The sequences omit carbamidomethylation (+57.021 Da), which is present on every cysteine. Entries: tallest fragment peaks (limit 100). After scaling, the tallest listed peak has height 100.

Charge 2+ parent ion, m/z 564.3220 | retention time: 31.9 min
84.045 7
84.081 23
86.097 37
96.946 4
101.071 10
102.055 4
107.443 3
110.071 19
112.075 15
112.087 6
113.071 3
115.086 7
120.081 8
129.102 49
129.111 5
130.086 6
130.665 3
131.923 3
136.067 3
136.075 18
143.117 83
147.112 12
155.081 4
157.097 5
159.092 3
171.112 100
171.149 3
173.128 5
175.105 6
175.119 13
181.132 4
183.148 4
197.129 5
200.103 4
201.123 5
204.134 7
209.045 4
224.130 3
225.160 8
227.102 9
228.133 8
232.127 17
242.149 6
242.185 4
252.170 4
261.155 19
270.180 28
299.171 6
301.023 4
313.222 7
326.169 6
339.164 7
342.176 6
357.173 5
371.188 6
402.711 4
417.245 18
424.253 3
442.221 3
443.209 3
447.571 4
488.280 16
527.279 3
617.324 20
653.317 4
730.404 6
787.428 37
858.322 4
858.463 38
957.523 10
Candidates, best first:
* AVVAGIEAK[+27.9949]GGK | highly likely, 90%
Chemical formula: C49H86N14O16 | Calculated monoisotopic mass: 1126.6346 Da | Error: -4.6 ppm | Bonds covered: 10 of 11 | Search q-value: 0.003 | Species: Nitrospira moscoviensis
Peak assignments: 84.05 (imm(E-H2O)), 84.08 (imm(K-NH3)), 86.10 (imm(L/I)), 102.06 (imm(E)), 129.10 (y1-H2O), 130.09 (y1-NH3), 143.12 (a2), 147.11 (y1), 171.11 (b2), 204.13 (y2), 228.13 (internal AK[+27.9949]), 242.15 (internal AGI), 242.19 (a3), 252.17 (b3-H2O), 261.16 (y3), 270.18 (b3), 339.16 (internal EAK[+27.9949]-H2O), 342.18 (internal AK[+27.9949]GG), 357.17 (internal EAK[+27.9949]), 371.19 (internal AGIE), 417.25 (y4), 488.28 (y5), 617.32 (y6), 730.40 (y7), 787.43 (y8), 858.46 (y9), 957.52 (y10)

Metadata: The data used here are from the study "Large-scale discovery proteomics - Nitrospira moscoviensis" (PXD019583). This one is from Nitrospira moscoviensis. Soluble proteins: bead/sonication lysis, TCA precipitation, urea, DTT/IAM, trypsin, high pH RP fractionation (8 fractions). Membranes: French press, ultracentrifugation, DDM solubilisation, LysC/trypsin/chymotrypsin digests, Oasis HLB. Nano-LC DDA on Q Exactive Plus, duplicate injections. Sample details: run type: fraction series; strain: M-1; genome: NZ_CP011801.1; material: cells; medium: NOB mineral salts medium with nitrite; setting: membrane bioreactor, steady state; extract: soluble protein fraction, high pH reversed-phase fractionated; fraction: high pH fraction 3. Digestion: trypsin.